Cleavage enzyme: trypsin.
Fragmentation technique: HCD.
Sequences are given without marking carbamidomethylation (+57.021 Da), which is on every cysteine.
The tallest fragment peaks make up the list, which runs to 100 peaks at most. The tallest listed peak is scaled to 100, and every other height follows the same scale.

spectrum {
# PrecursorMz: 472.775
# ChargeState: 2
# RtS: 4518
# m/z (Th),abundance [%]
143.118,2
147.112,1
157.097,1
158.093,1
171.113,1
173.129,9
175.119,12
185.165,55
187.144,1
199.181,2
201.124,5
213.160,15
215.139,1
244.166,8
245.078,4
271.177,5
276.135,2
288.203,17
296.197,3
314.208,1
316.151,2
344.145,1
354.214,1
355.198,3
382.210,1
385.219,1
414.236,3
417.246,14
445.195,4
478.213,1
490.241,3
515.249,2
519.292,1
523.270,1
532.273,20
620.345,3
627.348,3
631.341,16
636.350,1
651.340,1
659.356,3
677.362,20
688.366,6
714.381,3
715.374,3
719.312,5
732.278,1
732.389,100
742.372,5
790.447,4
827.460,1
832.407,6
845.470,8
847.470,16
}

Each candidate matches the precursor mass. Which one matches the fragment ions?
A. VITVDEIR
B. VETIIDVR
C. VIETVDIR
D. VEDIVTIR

A, that is, VITVDEIR. Counting the matched b and y ions gives 9 for A, 2 for B, 5 for C and 4 for D.

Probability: 0.99
Annotated peaks: 732.389 is y6, 185.165 is a2, 532.273 is y4, 288.203 is y2, 631.341 is y5, 213.160 is b2, 417.246 is y3, 175.119 is y1, 173.129 is int(TV-CO), 845.470 is y7, 271.177 is y2-NH3, 201.124 is int(TV), 245.078 is int(DE), 445.195 is int(TVDE), 414.236 is y7-H2O++, 296.197 is b3-H2O, 714.381 is y6-H2O, 316.151 is int(TVD), 515.249 is y4-NH3, 215.139 is int(IT), 158.093 is y1-NH3, 187.144 is int(IT-CO), 314.208 is b3, 827.460 is y7-H2O, 344.145 is int(VDE)
Probably co-isolated: VGIGTFQPK (2+), giving 147.112 is y1, 157.097 is b2, 244.166 is y2, 519.292 is y4, 677.362 is y6, 790.447 is y7, 847.470 is y8